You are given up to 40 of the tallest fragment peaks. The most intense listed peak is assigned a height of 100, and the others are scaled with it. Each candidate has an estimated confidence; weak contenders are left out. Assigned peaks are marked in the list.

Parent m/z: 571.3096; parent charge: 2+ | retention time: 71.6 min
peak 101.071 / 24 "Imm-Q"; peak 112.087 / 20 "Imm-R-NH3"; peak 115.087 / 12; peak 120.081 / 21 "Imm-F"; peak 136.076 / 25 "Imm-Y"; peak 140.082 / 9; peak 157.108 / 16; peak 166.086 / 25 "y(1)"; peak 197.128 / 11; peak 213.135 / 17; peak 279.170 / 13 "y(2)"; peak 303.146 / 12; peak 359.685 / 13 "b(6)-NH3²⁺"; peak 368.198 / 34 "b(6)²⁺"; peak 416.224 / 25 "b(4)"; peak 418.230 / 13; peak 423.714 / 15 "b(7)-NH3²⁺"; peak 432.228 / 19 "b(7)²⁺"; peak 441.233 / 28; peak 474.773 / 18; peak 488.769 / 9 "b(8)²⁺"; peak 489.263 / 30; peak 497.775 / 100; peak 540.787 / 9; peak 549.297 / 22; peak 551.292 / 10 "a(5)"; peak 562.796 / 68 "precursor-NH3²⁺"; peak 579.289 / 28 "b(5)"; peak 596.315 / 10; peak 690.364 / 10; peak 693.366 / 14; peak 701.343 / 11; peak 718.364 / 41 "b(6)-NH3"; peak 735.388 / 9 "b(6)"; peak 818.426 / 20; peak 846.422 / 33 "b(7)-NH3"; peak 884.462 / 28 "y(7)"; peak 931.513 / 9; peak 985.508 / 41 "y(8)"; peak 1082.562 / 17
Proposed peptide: RTGTYRQLF
Posterior probability: 99%
Calculated monoisotopic mass: 1140.6040 Da | Precursor error: +0.6 ppm | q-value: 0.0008

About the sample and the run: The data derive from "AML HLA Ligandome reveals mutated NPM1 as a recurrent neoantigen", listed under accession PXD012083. Sample organism: Homo sapiens. The sample: material: peripheral blood mononuclear cells; clinical group: acute myeloid leukemia; extract: HLA-bound peptides (immunoprecipitation). Protease digestion: not performed. Precursors were fragmented using HCD.